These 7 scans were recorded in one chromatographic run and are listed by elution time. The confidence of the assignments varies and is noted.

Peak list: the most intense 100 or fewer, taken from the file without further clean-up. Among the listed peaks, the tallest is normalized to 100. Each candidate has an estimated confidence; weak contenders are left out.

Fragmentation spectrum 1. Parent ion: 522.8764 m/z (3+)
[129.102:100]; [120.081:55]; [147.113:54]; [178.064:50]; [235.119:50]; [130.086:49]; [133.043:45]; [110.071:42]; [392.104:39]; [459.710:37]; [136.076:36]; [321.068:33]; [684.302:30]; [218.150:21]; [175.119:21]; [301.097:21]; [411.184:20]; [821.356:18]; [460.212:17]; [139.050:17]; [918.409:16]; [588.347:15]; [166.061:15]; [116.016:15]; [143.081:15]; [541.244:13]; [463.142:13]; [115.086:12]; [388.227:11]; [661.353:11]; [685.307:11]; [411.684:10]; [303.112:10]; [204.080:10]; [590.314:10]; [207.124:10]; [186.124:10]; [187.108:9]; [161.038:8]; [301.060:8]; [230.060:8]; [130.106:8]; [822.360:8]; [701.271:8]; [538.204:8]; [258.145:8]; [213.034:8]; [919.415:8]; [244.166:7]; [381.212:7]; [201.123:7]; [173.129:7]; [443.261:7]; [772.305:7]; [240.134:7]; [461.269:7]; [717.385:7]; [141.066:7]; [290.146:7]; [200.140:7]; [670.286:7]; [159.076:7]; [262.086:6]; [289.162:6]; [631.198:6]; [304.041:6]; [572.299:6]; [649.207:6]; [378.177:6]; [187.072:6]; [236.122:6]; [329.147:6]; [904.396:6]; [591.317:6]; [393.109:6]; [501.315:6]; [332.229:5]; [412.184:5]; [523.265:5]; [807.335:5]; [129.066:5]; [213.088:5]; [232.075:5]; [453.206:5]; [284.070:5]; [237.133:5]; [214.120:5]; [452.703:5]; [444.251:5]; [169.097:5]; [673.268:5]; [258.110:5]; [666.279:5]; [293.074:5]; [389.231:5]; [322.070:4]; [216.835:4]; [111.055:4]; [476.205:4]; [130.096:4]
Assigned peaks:
m/z 110.071: imm H
m/z 129.102: y(1)-H2O
m/z 130.086: y(1)-NH3
m/z 130.106: y(1)-H2O 13C
m/z 133.043: a(1)
m/z 136.076: imm Y
m/z 147.113: y(1)
m/z 200.140: y(2)-H2O
m/z 201.123: y(2)-NH3
m/z 214.120: AAA internal
m/z 218.150: y(2)
m/z 258.110: AAD internal
m/z 293.074: a(2)
m/z 303.112: C[+57.0215]AA internal
m/z 321.068: b(2)
m/z 322.070: b(2) 13C
m/z 329.147: AAAD internal
m/z 378.177: PHE[+14.0157] internal
m/z 381.212: y(3)
m/z 392.104: b(3)
m/z 393.109: b(3) 13C
m/z 411.184: y(6)++
m/z 411.684: y(6)++ 13C
m/z 412.184: y(6)++ 13C2
m/z 459.710: y(7)++
m/z 460.212: y(7)++ 13C
m/z 463.142: b(4)
m/z 538.204: PHE[+14.0157]C[+57.0215] internal
m/z 541.244: y(4)
m/z 631.198: b(6)-H2O
m/z 649.207: b(6)
m/z 684.302: y(5)
m/z 685.307: y(5) 13C
m/z 701.271: PHE[+14.0157]C[+57.0215]Y internal
m/z 772.305: PHE[+14.0157]C[+57.0215]YA internal
m/z 821.356: y(6)
m/z 822.360: y(6) 13C
m/z 918.409: y(7)
m/z 919.415: y(7) 13C
Ranked matches:
- C[+57.0215]C[+57.0215]AAADPHE[+14.0157]C[+57.0215]YAK, fairly confident

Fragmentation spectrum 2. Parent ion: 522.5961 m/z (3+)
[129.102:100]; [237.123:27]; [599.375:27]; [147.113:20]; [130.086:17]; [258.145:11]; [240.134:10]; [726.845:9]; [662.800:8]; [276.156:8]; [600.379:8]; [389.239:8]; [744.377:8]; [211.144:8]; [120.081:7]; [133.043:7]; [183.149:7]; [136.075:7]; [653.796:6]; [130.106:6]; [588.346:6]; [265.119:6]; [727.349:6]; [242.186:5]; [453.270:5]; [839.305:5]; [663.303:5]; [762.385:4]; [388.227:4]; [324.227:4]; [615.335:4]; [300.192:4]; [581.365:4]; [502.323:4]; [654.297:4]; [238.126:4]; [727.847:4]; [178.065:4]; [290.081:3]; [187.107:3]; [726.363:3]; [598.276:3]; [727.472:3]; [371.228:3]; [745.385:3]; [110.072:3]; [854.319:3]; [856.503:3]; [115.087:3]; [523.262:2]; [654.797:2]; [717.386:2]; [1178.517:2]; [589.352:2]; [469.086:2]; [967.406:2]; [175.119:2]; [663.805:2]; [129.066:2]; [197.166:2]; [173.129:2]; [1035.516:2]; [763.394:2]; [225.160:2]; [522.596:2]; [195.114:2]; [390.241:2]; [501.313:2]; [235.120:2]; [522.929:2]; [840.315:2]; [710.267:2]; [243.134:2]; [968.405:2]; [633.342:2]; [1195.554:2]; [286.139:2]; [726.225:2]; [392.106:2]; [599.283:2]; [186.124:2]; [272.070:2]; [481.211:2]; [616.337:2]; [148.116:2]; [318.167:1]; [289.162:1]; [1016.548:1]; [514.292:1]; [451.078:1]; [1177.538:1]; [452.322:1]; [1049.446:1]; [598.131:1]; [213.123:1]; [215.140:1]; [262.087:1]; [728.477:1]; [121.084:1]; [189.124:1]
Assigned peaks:
m/z 129.102: y(1)-H2O
m/z 130.086: y(1)-NH3
m/z 130.106: y(1)-H2O 13C
m/z 136.075: imm Y
m/z 147.113: y(1)
m/z 148.116: y(1) 13C
m/z 258.145: y(2)-H2O
m/z 276.156: y(2)
m/z 300.192: y(5)++
m/z 324.227: PLI internal
m/z 371.228: y(3)-H2O
m/z 389.239: y(3)
m/z 390.241: y(3) 13C
m/z 452.322: KPLI internal
m/z 453.270: PLIT[+27.9949] internal
m/z 502.323: y(4)
m/z 514.292: y(9)-NH3++
m/z 522.596: precursor+++
m/z 522.929: precursor+++ 13C
m/z 523.262: precursor+++ 13C2
m/z 581.365: y(5)-H2O
m/z 599.375: y(5)
m/z 600.379: y(5) 13C
m/z 727.472: y(6)
m/z 728.477: y(6) 13C
m/z 839.305: b(7)
m/z 840.315: b(7) 13C
m/z 967.406: b(8)
m/z 968.405: b(8) 13C
m/z 1177.538: b(10)
Ranked matches:
- QM[+15.9949]MDPGYKPLIT[+27.9949]K, doubtful
- QMM[+15.9949]DPGYPKLIT[+27.9949]K, doubtful

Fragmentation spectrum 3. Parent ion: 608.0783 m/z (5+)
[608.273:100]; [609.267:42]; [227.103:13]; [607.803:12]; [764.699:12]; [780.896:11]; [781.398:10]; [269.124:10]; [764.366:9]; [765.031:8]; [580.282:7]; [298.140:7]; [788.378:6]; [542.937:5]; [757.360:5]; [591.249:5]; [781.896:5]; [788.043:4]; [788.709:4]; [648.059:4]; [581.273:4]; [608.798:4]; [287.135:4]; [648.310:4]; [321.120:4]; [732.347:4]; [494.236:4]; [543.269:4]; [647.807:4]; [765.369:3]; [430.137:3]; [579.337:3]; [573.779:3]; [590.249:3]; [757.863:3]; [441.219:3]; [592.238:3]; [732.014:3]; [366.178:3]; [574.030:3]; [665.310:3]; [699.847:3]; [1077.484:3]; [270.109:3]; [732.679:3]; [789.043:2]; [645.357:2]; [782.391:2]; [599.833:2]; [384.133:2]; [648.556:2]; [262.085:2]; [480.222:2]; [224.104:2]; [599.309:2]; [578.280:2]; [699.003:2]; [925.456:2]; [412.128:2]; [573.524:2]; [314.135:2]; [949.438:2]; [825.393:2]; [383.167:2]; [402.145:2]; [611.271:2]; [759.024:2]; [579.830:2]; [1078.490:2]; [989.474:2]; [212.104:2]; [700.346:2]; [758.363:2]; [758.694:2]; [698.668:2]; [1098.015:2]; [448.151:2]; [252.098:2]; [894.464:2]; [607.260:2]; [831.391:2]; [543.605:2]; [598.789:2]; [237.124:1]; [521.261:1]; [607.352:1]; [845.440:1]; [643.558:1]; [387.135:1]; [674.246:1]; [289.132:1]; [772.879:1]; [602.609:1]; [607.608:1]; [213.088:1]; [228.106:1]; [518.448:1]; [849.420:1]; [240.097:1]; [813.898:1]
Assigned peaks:
m/z 212.104: y(3)-H2O++
m/z 270.109: b(3)-H2O
m/z 287.135: y(2)-NH3
m/z 430.137: b(4)-H2O
m/z 441.219: y(3)
m/z 448.151: b(4)
m/z 578.280: y(4)
m/z 665.310: y(5)
m/z 674.246: b(6)
m/z 698.668: y(16)+++
m/z 699.003: y(16)+++ 13C
m/z 772.879: y(12)-NH3++
m/z 831.391: y(20)+++
m/z 845.440: y(13)++
m/z 849.420: y(7)
m/z 925.456: y(14)++
m/z 1098.015: y(17)++
Ranked matches:
- EGTC[+57.0215]PEAPTDEC[+57.0215]KPVK[+42.0470]WC[+57.0215]ALSHHER, doubtful
- EGTC[+57.0215]PEAPTDEC[+57.0215]K[+42.0470]PVKWC[+57.0215]ALSHHER, doubtful
Positional isomers that this scan does not fully resolve.

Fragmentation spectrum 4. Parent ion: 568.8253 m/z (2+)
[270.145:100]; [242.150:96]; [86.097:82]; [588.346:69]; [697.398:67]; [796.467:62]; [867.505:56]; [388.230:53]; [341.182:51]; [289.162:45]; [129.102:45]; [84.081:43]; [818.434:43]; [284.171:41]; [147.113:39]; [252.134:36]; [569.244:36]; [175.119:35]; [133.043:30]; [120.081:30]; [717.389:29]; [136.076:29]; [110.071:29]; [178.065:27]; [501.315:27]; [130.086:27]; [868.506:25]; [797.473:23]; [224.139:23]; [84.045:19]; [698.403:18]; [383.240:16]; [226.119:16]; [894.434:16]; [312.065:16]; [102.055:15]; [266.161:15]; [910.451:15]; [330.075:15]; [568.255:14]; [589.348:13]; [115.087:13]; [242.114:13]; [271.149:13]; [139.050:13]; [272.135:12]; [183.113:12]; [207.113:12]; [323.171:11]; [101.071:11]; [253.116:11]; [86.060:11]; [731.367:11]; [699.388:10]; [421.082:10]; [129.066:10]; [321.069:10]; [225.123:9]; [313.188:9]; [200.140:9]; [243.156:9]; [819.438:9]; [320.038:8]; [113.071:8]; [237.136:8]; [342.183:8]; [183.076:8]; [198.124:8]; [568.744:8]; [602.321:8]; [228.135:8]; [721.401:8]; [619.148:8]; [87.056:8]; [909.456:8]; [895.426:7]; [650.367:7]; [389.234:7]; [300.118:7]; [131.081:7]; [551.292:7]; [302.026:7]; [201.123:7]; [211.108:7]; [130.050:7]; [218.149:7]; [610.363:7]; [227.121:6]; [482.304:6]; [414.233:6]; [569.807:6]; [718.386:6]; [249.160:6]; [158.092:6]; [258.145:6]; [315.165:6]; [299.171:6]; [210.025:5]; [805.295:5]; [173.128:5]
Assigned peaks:
m/z 84.045: imm Q-NH3
m/z 84.081: imm K-NH3
m/z 86.097: imm L/I
m/z 87.056: imm N
m/z 101.071: imm Q
m/z 110.071: imm H
m/z 129.066: a(1)
m/z 129.102: y(1)-H2O
m/z 130.086: y(1)-NH3
m/z 147.113: y(1)
m/z 200.140: QV-CO internal
m/z 228.135: QV internal
m/z 237.136: VH internal
m/z 242.150: a(2)
m/z 243.156: a(2) 13C
m/z 252.134: b(2)-H2O
m/z 253.116: b(2)-NH3
m/z 258.145: AVS internal
m/z 266.161: y(2)-H2O
m/z 270.145: b(2)
m/z 271.149: b(2) 13C
m/z 284.171: y(2)
m/z 313.188: a(3)
m/z 315.165: VSQ internal
m/z 323.171: b(3)-H2O
m/z 341.182: b(3)
m/z 342.183: b(3) 13C
m/z 383.240: y(3)
m/z 414.233: VSQV internal
m/z 482.304: y(4)
m/z 610.363: y(5)
m/z 697.398: y(6)
m/z 698.403: y(6) 13C
m/z 796.467: y(7)
m/z 797.473: y(7) 13C
m/z 867.505: y(8)
m/z 868.506: y(8) 13C
Ranked matches:
- [+42.0106]-NLAVSQVVHK, leaning

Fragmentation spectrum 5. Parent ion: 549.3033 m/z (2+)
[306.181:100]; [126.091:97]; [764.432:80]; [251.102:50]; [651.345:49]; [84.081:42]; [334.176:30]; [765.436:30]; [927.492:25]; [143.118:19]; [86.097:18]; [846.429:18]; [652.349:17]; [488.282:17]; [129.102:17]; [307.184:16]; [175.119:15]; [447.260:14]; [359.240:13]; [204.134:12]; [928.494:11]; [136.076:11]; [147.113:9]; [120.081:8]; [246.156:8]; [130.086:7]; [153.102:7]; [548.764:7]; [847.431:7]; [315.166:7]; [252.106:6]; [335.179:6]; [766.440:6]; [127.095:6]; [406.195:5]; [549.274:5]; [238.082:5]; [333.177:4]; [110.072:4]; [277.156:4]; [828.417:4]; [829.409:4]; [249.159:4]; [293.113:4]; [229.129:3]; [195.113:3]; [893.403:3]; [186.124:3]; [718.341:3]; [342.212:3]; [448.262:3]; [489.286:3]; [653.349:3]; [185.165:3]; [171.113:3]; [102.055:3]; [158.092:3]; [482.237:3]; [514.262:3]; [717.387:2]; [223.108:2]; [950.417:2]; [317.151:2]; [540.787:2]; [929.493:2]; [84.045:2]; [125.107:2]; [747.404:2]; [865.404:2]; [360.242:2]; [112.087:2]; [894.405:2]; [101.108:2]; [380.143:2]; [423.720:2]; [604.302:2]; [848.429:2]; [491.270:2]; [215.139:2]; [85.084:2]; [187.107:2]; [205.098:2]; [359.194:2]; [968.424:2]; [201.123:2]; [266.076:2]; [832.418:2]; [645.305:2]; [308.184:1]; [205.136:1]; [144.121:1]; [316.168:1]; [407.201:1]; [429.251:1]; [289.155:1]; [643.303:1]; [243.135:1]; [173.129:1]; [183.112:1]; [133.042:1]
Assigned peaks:
m/z 84.045: imm E-H2O
m/z 84.081: imm K-NH3
m/z 85.084: imm K-NH3 13C
m/z 86.097: imm L/I
m/z 101.108: imm K
m/z 102.055: imm E
m/z 112.087: imm R-NH3
m/z 136.076: imm Y
m/z 143.118: a(1)
m/z 144.121: a(1) 13C
m/z 158.092: y(1)-NH3
m/z 171.113: b(1)
m/z 175.119: y(1)
m/z 215.139: EI-CO internal
m/z 229.129: y(2)-NH3
m/z 243.135: EI internal
m/z 246.156: y(2)
m/z 249.159: YL-CO internal
m/z 277.156: YL internal
m/z 293.113: YE internal
m/z 306.181: a(2)
m/z 307.184: a(2) 13C
m/z 308.184: a(2) 13C2
m/z 317.151: b(2)-NH3
m/z 334.176: b(2)
m/z 335.179: b(2) 13C
m/z 342.212: y(3)-NH3
m/z 359.240: y(3)
m/z 360.242: y(3) 13C
m/z 406.195: LYE internal
m/z 407.201: LYE internal 13C
m/z 429.251: b(3)-H2O
m/z 447.260: b(3)
m/z 448.262: b(3) 13C
m/z 488.282: y(4)
m/z 489.286: y(4) 13C
m/z 540.787: precursor-NH3++
m/z 651.345: y(5)
m/z 652.349: y(5) 13C
m/z 653.349: y(5) 13C2
m/z 747.404: y(6)-NH3
m/z 764.432: y(6)
m/z 765.436: y(6) 13C
m/z 766.440: y(6) 13C2
m/z 927.492: y(7)
m/z 928.494: y(7) 13C
m/z 929.493: y(7) 13C2
Ranked matches:
- [+42.0106]-KYLYEIAR, tentative
- K[+42.0106]YLYEIAR, doubtful
Positional isomers that this scan does not fully resolve.

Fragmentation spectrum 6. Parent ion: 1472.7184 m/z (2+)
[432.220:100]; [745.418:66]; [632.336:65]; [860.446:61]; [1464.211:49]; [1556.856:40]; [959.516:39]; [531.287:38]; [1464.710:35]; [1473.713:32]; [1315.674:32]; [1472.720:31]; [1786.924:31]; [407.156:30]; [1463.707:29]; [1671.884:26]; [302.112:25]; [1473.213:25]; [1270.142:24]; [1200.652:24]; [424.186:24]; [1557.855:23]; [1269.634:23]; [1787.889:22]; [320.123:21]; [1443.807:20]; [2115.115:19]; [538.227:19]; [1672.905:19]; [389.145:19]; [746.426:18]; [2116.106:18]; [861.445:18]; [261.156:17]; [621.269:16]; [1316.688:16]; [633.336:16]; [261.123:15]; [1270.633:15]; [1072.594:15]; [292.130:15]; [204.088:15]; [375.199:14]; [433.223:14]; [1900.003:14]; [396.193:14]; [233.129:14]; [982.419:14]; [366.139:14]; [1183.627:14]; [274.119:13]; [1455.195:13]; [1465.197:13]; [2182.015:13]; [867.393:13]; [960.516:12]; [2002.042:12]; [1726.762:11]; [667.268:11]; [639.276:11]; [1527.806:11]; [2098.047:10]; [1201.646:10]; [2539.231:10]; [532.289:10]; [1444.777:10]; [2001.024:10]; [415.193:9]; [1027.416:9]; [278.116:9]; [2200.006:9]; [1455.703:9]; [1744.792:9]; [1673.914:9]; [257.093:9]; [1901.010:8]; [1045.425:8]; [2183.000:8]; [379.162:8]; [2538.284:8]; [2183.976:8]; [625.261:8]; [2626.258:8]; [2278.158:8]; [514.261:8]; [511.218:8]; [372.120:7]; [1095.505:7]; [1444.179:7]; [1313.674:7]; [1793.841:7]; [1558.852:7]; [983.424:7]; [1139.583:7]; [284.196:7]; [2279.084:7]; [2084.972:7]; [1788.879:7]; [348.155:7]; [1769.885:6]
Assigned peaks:
m/z 233.129: PY-CO internal
m/z 261.123: PY internal
m/z 261.156: y(2)
m/z 278.116: YN internal
m/z 292.130: a(2)
m/z 302.112: b(2)-H2O
m/z 320.123: b(2)
m/z 348.155: YSP internal
m/z 375.199: y(3)
m/z 379.162: a(3)
m/z 389.145: b(3)-H2O
m/z 407.156: b(3)
m/z 415.193: y(4)-NH3
m/z 424.186: PYY internal
m/z 432.220: y(4)
m/z 433.223: y(4) 13C
m/z 511.218: YSPY internal
m/z 514.261: y(5)-NH3
m/z 531.287: y(5)
m/z 532.289: y(5) 13C
m/z 538.227: PYYN internal
m/z 632.336: y(6)
m/z 633.336: y(6) 13C
m/z 639.276: a(5)
m/z 667.268: b(5)
m/z 745.418: y(7)
m/z 746.426: y(7) 13C
m/z 860.446: y(8)
m/z 861.445: y(8) 13C
m/z 959.516: y(9)
m/z 960.516: y(9) 13C
m/z 1027.416: b(8)-H2O
m/z 1045.425: b(8)
m/z 1072.594: y(10)
m/z 1139.583: y(20)++
m/z 1183.627: y(11)-NH3
m/z 1200.652: y(11)
m/z 1201.646: y(11) 13C
m/z 1269.634: y(22)++
m/z 1270.142: y(22)++ 13C
m/z 1270.633: y(22)++ 13C2
m/z 1315.674: y(12)
m/z 1316.688: y(12) 13C
m/z 1463.707: precursor-H2O++
m/z 1464.211: precursor-H2O++ 13C
m/z 1464.710: precursor-H2O++ 13C2
m/z 1472.720: precursor++
m/z 1473.213: precursor++ 13C
m/z 1473.713: precursor++ 13C2
m/z 1556.856: y(14)
m/z 1557.855: y(14) 13C
m/z 1558.852: y(14) 13C2
m/z 1671.884: y(15)
m/z 1726.762: b(14)-H2O
m/z 1744.792: b(14)
m/z 1769.885: y(16)-NH3
m/z 1786.924: y(16)
m/z 1900.003: y(17)
m/z 1901.010: y(17) 13C
m/z 2001.024: y(18)
m/z 2002.042: y(18) 13C
m/z 2084.972: b(17)
m/z 2098.047: y(19)-NH3
m/z 2115.115: y(19)
m/z 2116.106: y(19) 13C
m/z 2182.015: b(18)-H2O
m/z 2200.006: b(18)
m/z 2278.158: y(20)
m/z 2538.284: y(22)
Ranked matches:
- [+42.0106]-NYSPYYNTIDDLKDQIVDLTVGNNK, tentative

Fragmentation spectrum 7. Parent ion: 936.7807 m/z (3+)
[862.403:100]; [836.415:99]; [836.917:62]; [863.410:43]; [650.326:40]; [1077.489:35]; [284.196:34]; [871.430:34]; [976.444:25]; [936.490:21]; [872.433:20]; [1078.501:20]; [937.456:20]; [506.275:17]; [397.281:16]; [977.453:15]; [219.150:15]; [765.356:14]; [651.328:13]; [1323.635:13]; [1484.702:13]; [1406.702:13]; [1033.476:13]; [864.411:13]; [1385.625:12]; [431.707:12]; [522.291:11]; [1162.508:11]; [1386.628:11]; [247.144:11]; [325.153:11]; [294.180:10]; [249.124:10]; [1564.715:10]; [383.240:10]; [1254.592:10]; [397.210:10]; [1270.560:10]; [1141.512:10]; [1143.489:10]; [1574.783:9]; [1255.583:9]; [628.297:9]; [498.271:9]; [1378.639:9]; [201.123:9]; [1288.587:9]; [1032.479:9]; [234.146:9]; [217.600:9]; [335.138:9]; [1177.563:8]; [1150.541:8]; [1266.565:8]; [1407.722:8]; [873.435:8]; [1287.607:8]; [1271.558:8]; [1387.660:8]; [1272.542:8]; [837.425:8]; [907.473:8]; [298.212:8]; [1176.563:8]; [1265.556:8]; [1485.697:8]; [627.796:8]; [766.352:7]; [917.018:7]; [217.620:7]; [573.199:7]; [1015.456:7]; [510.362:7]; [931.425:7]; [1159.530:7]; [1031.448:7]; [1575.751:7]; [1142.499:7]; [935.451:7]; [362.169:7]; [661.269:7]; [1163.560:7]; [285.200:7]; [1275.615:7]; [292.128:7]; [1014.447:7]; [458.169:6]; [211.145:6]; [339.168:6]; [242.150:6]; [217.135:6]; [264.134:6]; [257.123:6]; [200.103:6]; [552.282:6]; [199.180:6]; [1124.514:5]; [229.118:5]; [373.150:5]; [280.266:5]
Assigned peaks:
m/z 431.707: y(8)++
m/z 506.275: y(4)
m/z 628.297: b(10)++
m/z 650.326: y(6)
m/z 651.328: y(6) 13C
m/z 661.269: PGM[+15.9949]PFD internal
m/z 765.356: y(7)
m/z 862.403: y(8)
m/z 863.410: y(8) 13C
m/z 864.411: y(8) 13C2
m/z 976.444: y(9)
m/z 977.453: y(9) 13C
m/z 1077.489: y(10)
m/z 1078.501: b(9)-CH4SO
m/z 1142.499: b(9)
m/z 1159.530: y(11)-NH3
m/z 1176.563: y(11)
m/z 1177.563: y(11) 13C
m/z 1323.635: y(12)
Ranked matches:
- [+43.0058]-YFKPGM[+15.9949]PFDLMVFVTNPDGSPAYR, doubtful
- YFK[+43.0058]PGM[+15.9949]PFDLMVFVTNPDGSPAYR, doubtful
- [+43.0058]-YFKP[+15.9949]GMPFDLMVFVTNPDGSPAYR, doubtful
Positional isomers that this scan does not fully resolve.

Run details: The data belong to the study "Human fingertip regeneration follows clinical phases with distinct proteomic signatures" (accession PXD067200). Sample organism: Homo sapiens. Human fingertip amputations were treated with a silicone finger cap with a reservoir from which wound fluid was collected at regular intervals during regeneration. Wound fluid proteomes were profiled by gel-based LC-MS/MS to characterize four clinically defined regeneration phases (coagulation, hypergranulation, proliferation, epithelialization). Each wound fluid sample was separated on a gel and cut into several regions that were measured separately. Wound fluid proteins separated by gel; gel regions excised, reduced, alkylated, in-gel trypsin digested; retention time peptide standards spiked; nano-LC with trap column, 90 min gradient; Q Exactive HF data-dependent acquisition, label-free. The protein sample was treated with trypsin for digestion. Mass spectrometer: Q Exactive HF.